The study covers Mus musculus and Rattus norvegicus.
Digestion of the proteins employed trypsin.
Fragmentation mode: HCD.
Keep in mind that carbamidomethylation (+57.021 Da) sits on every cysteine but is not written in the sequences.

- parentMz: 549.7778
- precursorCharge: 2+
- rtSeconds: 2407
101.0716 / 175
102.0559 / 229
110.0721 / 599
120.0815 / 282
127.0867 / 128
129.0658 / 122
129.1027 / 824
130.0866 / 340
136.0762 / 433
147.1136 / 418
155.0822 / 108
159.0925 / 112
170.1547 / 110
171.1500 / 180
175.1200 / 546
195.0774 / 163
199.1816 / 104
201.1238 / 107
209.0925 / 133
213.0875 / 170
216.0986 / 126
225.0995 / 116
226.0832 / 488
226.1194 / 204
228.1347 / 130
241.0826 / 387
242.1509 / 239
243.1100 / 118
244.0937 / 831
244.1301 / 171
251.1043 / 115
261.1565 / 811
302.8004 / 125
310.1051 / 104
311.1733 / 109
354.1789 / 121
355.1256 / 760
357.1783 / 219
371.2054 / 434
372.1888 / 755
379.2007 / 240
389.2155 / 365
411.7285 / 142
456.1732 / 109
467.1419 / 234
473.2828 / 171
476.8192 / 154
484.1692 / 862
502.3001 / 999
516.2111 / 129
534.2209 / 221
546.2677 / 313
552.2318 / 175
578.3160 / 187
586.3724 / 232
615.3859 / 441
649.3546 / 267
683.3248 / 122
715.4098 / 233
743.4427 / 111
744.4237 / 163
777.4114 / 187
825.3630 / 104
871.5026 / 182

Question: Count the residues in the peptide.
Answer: 9 residues in total.

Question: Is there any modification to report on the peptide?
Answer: Yep: cyclisation to pyroglutamate on the N-terminus.

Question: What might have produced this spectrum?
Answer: [Gln->pyro-Glu]-QENELLQNK
Probability: 99%

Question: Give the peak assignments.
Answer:
- 502.3001: y4
- 484.1692: b4
- 129.1027: y1-H2O
- 261.1565: y2
- 355.1256: b3
- 372.1888: y3-NH3
- 615.3859: y5
- 371.2054: y3-H2O
- 147.1136: y1
- 241.0826: b2
- 389.2155: y3
- 130.0866: y1-NH3
- 467.1419: b4-NH3
- 102.0559: imm(E)
- 357.1783: int(NEL)
- 101.0716: imm(Q)
- 244.1301: y2-NH3
- 213.0875: a2
- 744.4237: y6
- 456.1732: a4